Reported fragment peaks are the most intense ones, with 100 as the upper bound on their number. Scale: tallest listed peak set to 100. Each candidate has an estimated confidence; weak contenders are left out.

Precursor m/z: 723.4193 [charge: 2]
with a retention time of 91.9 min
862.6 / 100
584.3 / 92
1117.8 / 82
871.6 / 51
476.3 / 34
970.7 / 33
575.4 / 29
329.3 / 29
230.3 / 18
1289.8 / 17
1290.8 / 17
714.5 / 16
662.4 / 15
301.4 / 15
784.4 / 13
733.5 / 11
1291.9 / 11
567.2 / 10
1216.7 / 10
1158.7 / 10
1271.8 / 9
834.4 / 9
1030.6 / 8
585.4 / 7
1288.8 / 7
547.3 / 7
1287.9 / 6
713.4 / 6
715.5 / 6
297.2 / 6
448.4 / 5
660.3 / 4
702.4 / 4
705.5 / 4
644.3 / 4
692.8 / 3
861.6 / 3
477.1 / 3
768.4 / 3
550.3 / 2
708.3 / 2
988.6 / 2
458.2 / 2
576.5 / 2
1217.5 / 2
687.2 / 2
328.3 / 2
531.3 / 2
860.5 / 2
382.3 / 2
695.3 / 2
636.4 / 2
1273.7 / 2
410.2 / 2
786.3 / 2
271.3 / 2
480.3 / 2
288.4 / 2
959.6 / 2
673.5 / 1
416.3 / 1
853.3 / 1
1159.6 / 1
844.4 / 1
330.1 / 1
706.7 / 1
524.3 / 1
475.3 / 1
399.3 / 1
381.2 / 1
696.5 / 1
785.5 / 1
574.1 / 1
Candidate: (tmt)-VFVSAEPAQIR - confident
Chemical formula: C63[13C]4H109N16[15N]O18
Calculated monoisotopic mass: 1444.8241 Da
Precursor mass error: -0.0 ppm
Backbone bonds with an ion: 9 of 10
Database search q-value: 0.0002
Protein: Alpha-actinin A (PAPYR_10900, A0ABQ8U4V7)
Location: 86-96
Measured neutral mass: 1444.824 Da
Order not fixed by the main ion series: P7-A8
Identified fragments: 584.3 is y5 | 713.4 is y6 | 784.4 is y7 | 871.6 is y8 | 970.7 is y9 | 1117.8 is y10 | 329.3 is b1 | 476.3 is b2 | 575.4 is b3 | 662.4 is b4 | 733.5 is b5 | 862.6 is b6 | 1030.6 is b8 | 1158.7 is b9 | 1271.8 is b10 | 567.2 is y5-NH3 | 644.3 is b4-H2O | 301.4 is a1 | 448.4 is a2 | 547.3 is a3 | 705.5 is a5 | 714.5 is precursor-H2O++ | 477.1 is b2 13C | 576.5 is b3 13C | 585.4 is y5 13C | 785.5 is y7 13C | 1159.6 is b9 13C

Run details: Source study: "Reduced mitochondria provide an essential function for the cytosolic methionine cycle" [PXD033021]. In terms of species, the sample is from Paratrimastix pyriformis. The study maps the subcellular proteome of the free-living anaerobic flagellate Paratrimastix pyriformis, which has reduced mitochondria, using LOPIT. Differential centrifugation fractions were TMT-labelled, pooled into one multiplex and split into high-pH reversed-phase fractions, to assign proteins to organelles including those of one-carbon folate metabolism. Recorded for this sample: material: cells; tmt channels: differential centrifugation subcellular fractions (LOPIT). The peptides result from digestion with trypsin. How were the spectra acquired? On Orbitrap Fusion, using CID. Fragment masses are of low resolution, good to about 0.5 m/z.